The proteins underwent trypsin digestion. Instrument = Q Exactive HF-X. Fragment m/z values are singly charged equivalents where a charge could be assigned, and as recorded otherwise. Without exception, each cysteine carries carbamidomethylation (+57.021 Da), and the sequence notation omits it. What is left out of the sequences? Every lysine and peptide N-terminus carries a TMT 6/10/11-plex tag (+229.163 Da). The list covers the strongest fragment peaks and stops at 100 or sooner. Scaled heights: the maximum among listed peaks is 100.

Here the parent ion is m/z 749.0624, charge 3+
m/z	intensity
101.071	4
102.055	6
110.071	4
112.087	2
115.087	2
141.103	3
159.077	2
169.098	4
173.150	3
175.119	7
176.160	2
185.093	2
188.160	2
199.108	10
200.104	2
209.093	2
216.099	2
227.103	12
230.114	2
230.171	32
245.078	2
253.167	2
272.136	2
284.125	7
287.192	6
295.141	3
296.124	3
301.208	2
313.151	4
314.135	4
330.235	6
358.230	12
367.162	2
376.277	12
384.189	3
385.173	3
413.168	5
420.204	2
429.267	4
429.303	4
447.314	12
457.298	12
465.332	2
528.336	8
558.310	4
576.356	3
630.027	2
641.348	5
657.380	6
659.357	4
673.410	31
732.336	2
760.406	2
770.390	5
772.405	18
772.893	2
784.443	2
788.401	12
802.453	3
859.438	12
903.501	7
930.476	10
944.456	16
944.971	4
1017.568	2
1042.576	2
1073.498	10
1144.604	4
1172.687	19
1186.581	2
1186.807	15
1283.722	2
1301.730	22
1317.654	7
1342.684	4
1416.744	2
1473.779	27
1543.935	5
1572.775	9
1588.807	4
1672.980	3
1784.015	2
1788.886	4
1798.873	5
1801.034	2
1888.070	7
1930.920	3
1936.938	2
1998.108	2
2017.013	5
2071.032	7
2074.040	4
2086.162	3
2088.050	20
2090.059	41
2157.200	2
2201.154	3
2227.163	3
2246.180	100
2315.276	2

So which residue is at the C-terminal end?
Lysine, symbol K.

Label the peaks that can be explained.
376.277 is y1 +K, 447.314 is y2 +A, 576.356 is y3 +E, 673.410 is y4 +P, 802.453 is y5 +E, 903.501 is y6 +T, 1172.687 is y8 +LR, 1301.730 is y9 +E, 1473.779 is y11 +GD, 1588.807 is y12 +D, 1788.886 is y14 +AE, 287.192 is b1 +G, 358.230 is b2 +A, 457.298 is b3 +V, 528.336 is b4 +A, 657.380 is b5 +E, 772.405 is b6 +D, 944.456 is b8 +GD, 1073.498 is b9 +E, 1186.581 is b10 +L, 1342.684 is b11 +R, 1572.775 is b13 +TE, 1798.873 is b15 +PE, 784.443 is y5-H2O, 1042.576 is y7-NH3, 1283.722 is y9-H2O, 330.235 is a2, 429.303 is a3, 102.055 is imm E, 112.087 is imm R-NH3, 230.171 is tag ion

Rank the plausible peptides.
GAVAEDGDELRTEPEAK (near certain)